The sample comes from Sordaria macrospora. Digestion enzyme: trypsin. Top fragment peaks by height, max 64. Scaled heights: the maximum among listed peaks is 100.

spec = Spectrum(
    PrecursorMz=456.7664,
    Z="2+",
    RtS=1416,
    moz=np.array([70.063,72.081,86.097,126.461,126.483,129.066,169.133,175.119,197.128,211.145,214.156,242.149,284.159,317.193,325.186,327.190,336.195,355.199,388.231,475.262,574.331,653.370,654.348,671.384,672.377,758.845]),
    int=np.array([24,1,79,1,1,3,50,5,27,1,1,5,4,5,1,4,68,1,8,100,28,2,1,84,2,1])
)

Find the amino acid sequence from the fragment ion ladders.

Precursor (2+) at m/z 456.7664: neutral mass 911.518 Da.

y ladder, starting at 19.018 for water plus a proton, read from the C-terminus:
y1 175.119: +156.101 = R
y3 317.193: +142.074 = maybe A + A
y4 388.231: +71.038 = A
y5 475.262: +87.031 = S
y6 574.331: +99.069 = V
y7 671.384: +97.053 = P
Step from the last y ion to MH+: 241.14 = maybe L/I + Q; order not shown

From a start of one proton (1.007), the b ions read from the N-terminal end:
b? 129.066: +128.059 = maybe Q, or A + G; order not shown
b? 242.149: +113.083 = L/I

Putting the steps together: <gap 128.059>LPVSA<gap 142.074>R. This is not a full sequence. Mass does not tell L from I, so L stands for either.

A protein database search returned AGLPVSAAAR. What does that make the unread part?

128.059 = AG (calculated 128.059)
142.074 = AA (calculated 142.074)
The whole peptide comes to 911.519 Da, against 911.518 measured.

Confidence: secure, 99%
Labelled peaks:
imm V 72.08
imm L/I 86.10
b2 129.07
int(PV-CO) 169.13
y1 175.12
int(PV) 197.13
int(LP) 211.15
a3 214.16
b3 242.15
int(PVS) 284.16
y3 317.19
y7-H2O++ 327.19
y7++ 336.20
int(PVSA) 355.20
y4 388.23
y5 475.26
y6 574.33
y7-H2O 653.37
y7 671.38